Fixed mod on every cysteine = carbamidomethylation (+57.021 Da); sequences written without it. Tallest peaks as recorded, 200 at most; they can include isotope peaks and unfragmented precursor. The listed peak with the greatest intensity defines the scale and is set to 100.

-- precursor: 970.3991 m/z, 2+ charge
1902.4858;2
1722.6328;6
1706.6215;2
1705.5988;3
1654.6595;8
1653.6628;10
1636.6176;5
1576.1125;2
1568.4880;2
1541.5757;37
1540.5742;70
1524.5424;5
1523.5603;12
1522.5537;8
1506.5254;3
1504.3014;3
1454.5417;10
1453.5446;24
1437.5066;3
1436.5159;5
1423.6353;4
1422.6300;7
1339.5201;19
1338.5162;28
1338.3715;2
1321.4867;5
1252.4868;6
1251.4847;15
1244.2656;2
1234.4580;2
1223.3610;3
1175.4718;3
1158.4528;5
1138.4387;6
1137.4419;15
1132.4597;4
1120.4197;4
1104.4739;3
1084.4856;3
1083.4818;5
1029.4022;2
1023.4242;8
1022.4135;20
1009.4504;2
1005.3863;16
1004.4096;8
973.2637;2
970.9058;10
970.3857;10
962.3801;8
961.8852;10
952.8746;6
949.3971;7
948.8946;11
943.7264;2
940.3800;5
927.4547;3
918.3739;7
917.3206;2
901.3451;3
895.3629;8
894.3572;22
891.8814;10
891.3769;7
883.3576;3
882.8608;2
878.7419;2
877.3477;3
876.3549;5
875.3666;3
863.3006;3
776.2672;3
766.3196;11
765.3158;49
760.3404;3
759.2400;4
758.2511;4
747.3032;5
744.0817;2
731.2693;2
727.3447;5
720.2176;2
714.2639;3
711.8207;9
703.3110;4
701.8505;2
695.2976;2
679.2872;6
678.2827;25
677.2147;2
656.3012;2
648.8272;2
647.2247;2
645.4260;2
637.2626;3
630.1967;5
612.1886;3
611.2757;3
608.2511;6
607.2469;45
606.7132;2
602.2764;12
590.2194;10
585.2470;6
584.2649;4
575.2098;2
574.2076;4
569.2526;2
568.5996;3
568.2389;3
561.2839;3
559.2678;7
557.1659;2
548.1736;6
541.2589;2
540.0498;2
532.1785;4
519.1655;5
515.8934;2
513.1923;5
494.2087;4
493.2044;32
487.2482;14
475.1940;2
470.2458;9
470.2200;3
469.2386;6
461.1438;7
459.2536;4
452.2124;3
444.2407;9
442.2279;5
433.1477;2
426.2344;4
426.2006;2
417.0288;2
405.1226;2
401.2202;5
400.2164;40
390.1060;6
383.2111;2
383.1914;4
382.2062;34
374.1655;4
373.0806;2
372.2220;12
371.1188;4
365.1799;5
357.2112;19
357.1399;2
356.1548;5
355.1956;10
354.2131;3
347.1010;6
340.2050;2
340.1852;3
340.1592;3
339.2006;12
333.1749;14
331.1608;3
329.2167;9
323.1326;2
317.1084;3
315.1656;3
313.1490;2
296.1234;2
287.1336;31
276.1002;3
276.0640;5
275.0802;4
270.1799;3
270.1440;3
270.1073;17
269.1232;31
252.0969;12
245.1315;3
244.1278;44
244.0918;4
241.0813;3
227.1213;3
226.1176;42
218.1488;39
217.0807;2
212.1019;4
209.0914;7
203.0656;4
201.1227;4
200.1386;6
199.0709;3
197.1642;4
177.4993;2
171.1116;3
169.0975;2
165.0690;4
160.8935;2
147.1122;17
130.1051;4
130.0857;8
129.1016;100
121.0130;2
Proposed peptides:
1. [Carbamyl]-DKISDSNDQESANCDAK | confident, 99%
Mods: carbamylation on the N-terminus | Elemental formula: C73H118N24O36S | Explained intensity: 69% | Species: Homo sapiens | Measured neutral mass: 1938.784 Da
Fragment assignments: y1-H2O (129.1016) | y1-NH3 (130.0857) | y1-H2O M+1 (130.1051) | y1 (147.1122) | internal ES-H2O (199.0709) | y2-H2O (200.1386) | y2-NH3 (201.1227) | internal SD (203.0656) | internal ES (217.0807) | y2 (218.1488) | internal DQ (244.0918) | b2-H2O (269.1232) | b2-NH3 (270.1073) | internal NC (275.0802) | internal CD (276.0640) | b2 (287.1336) | y3-H2O (315.1656) | internal DSN (317.1084) | internal KIS (329.2167) | y3 (333.1749) | internal CDA (347.1010) | a3 (372.2220) | b3-H2O (382.2062) | b3-NH3 (383.1914) | b3-H2O M+1 (383.2111) | internal NCD (390.1060) | b3 (400.2164) | b3 M+1 (401.2202) | internal SANC (433.1477) | internal KISD (444.2407) | a4 (459.2536) | internal ANCD (461.1438) | b4-H2O (469.2386) | b4-NH3 (470.2200) | y4-H2O (475.1940) | b4 (487.2482) | y4 (493.2044) | y4 M+1 (494.2087) | b5-H2O (584.2649) | b5-NH3 (585.2470) | y5-NH3 (590.2194) | b5 (602.2764) | y5 (607.2469) | y5 M+1 (608.2511) | y6 (678.2827) | y6 M+1 (679.2872) | y7-H2O (747.3032) | y7 (765.3158) | y7 M+1 (766.3196) | y8-H2O (876.3549) | y16-NH3²⁺ (882.8608) | y16-NH3²⁺ M+1 (883.3576) | y16²⁺ (891.3769) | y16²⁺ M+1 (891.8814) | y8 (894.3572) | y8 M+1 (895.3629) | b8-NH3 (901.3451) | b8 (918.3739) | p-NH3²⁺ (961.8852) | p-NH3²⁺ M+1 (962.3801) | y9-H2O (1004.4096) | y9-NH3 (1005.3863) | y9 (1022.4135) | y9 M+1 (1023.4242) | b9-NH3 (1029.4022) | y10-NH3 (1120.4197) | y10 (1137.4419) | y10 M+1 (1138.4387) | b10-NH3 (1158.4528) | b10 (1175.4718) | y11-NH3 (1234.4580) | y11 (1251.4847) | y11 M+1 (1252.4868) | y12-NH3 (1321.4867) | y12 (1338.5162) | y12 M+1 (1339.5201) | y13-NH3 (1436.5159) | y13 (1453.5446) | y13 M+1 (1454.5417) | y14-H2O (1522.5537) | y14-NH3 (1523.5603) | y14 (1540.5742) | y14 M+1 (1541.5757) | y15-NH3 (1636.6176) | y15 (1653.6628) | y15 M+1 (1654.6595) | b15 (1722.6328)

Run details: This sample is of Homo sapiens origin. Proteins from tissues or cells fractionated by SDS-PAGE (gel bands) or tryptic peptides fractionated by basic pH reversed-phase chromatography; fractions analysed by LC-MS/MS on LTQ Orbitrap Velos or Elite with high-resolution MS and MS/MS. Sample details: clinical group: histologically normal; time: fetal; material: testis; extract: basic reversed-phase peptide fractionation; method: basic reversed-phase fractionation, LTQ Orbitrap Elite; fraction: 17. Proteolytic enzyme: trypsin. MS/MS fragmentation: HCD.